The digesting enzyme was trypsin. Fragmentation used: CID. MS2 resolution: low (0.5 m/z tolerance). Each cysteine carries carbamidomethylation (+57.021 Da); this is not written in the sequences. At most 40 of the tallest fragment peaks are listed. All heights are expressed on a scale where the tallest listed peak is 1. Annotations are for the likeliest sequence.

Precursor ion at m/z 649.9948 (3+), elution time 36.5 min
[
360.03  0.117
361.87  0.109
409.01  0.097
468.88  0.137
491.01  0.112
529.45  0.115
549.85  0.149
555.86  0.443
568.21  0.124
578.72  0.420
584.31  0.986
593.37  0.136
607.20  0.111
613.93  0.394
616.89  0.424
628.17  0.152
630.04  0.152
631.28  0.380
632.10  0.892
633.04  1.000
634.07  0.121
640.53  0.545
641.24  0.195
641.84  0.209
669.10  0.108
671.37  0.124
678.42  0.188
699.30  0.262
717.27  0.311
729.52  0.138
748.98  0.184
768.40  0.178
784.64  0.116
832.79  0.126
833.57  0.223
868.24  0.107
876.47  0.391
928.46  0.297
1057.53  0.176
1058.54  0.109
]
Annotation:
mz,ion
607.20,y5
678.42,y6
613.93,y11^2
748.98,y14^2
784.64,y15^2
832.79,y16^2
555.86,y16^3
876.47,y17^2
671.37,b14^2
Peptide call: VPSPAAAQPADQHATLMSR (confidence 90%)
PTMs: none
Theoretical neutral mass: 1946.9632 Da
Precursor mass error: -0.3 ppm
Share of listed intensity explained: 20%
Backbone bonds with an ion: 7 of 18
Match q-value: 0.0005
Observed mass: 1946.963 Da